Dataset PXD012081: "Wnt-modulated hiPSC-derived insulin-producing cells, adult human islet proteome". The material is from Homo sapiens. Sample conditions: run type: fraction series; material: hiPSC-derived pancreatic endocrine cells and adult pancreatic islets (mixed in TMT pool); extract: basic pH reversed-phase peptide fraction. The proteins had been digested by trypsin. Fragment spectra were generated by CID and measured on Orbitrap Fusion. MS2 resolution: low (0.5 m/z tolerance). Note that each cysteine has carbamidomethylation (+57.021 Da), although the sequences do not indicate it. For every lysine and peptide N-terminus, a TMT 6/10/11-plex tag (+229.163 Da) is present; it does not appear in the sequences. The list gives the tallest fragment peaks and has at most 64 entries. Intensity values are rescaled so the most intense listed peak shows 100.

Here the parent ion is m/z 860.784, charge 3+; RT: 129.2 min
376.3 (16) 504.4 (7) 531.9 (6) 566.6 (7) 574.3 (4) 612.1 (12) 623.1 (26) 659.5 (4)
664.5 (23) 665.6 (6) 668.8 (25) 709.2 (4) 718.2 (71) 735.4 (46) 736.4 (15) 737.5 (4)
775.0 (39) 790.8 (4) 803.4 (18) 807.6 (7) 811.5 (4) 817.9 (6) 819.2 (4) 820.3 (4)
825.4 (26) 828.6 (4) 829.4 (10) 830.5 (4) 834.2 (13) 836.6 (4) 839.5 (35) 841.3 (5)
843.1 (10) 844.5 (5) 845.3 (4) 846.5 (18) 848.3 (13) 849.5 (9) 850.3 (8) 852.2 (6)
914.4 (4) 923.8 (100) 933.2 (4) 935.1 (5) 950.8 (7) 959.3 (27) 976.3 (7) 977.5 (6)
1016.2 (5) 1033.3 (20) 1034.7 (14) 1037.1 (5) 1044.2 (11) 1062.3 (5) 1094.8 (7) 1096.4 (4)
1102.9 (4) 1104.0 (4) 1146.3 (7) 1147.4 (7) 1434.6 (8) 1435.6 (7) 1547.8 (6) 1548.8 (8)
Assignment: GMQTQSAECLVIGQIACQK
Assignment confidence: 0.99
Not ruled out: n/a
Chemical formula: C102[13C]8H188N28[15N]2O34S3 | Theoretical neutral mass: 2579.3275 Da | Backbone bonds with an ion: 12 of 18 | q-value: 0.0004 | From protein: Selenocysteine-specific elongation factor (EEFSEC, P57772) | Organism: Homo sapiens | Neutral mass: 2579.330 Da
Marked peaks:
m/z 376.3: y1
m/z 504.4: y2
m/z 612.1: b9^2+
m/z 623.1: y9^2+
m/z 664.5: y3
m/z 665.6: y3 isotope
m/z 668.8: b10^2+
m/z 718.2: b11^2+
m/z 735.4: y4
m/z 736.4: y4 isotope
m/z 803.4: b13^2+
m/z 834.2: a6
m/z 848.3: y5
m/z 914.4: b15-H2O^2+
m/z 923.8: b15^2+
m/z 933.2: b7
m/z 976.3: y6
m/z 1033.3: y7
m/z 1044.2: b8-H2O
m/z 1062.3: b8
m/z 1434.6: b11
m/z 1435.6: b11 isotope
m/z 1547.8: b12